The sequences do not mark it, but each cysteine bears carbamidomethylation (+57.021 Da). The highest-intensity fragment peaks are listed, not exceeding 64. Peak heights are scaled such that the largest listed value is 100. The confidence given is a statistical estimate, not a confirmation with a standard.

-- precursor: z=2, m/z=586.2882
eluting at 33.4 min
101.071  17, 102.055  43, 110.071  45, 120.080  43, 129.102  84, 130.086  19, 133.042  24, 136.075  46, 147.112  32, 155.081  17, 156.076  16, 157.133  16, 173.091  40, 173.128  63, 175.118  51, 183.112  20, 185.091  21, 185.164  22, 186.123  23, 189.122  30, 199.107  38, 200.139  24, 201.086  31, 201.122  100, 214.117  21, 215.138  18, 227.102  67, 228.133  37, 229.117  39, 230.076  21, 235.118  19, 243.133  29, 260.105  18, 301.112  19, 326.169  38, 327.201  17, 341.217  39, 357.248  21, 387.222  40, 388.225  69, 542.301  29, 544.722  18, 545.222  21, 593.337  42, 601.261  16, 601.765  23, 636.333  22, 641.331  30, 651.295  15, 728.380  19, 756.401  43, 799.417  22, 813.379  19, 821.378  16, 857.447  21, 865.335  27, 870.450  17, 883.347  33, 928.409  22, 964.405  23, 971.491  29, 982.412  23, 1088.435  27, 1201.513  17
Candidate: AENTYTVFAR (confidence 90%)
PTMs: none
Elemental formula: C52H78N14O17
Cleavages seen: 5 of 9
From protein: Chymotrypsin-C-like (LOC116305895, A0A6P8J215)
Position in protein: 249-258
Order not shown by the fragments: A1-E2, T6-A9
Peak labels:
101.071  17 = ?, 102.055  43 = imm(E), 110.071  45 = ?, 120.080  43 = imm(F), 129.102  84 = ?, 130.086  19 = ?, 133.042  24 = ?, 136.075  46 = imm(Y), 147.112  32 = ?, 155.081  17 = ?, 156.076  16 = ?, 157.133  16 = ?, 173.091  40 = a2, 173.128  63 = ?, 175.118  51 = y1, 183.112  20 = ?, 185.091  21 = ?, 185.164  22 = ?, 186.123  23 = ?, 189.122  30 = ?, 199.107  38 = ?, 200.139  24 = ?, 201.086  31 = b2, 201.122  100 = ?, 214.117  21 = ?, 215.138  18 = ?, 227.102  67 = ?, 228.133  37 = ?, 229.117  39 = ?, 230.076  21 = ?, 235.118  19 = ?, 243.133  29 = ?, 260.105  18 = ?, 301.112  19 = ?, 326.169  38 = ?, 327.201  17 = ?, 341.217  39 = ?, 357.248  21 = ?, 387.222  40 = ?, 388.225  69 = ?, 542.301  29 = ?, 544.722  18 = ?, 545.222  21 = ?, 593.337  42 = y5, 601.261  16 = ?, 601.765  23 = ?, 636.333  22 = ?, 641.331  30 = ?, 651.295  15 = ?, 728.380  19 = ?, 756.401  43 = y6, 799.417  22 = ?, 813.379  19 = ?, 821.378  16 = ?, 857.447  21 = y7, 865.335  27 = ?, 870.450  17 = ?, 883.347  33 = ?, 928.409  22 = ?, 964.405  23 = ?, 971.491  29 = y8, 982.412  23 = ?, 1088.435  27 = ?, 1201.513  17 = ?

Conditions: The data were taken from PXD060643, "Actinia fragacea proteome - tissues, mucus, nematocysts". Taxonomy: Actinia fragacea. Conditions of this sample: extract: SDT buffer protein extract, trypsin digest. Cleavage enzyme: trypsin. Spectra from Q Exactive HF, fragmentation method HCD.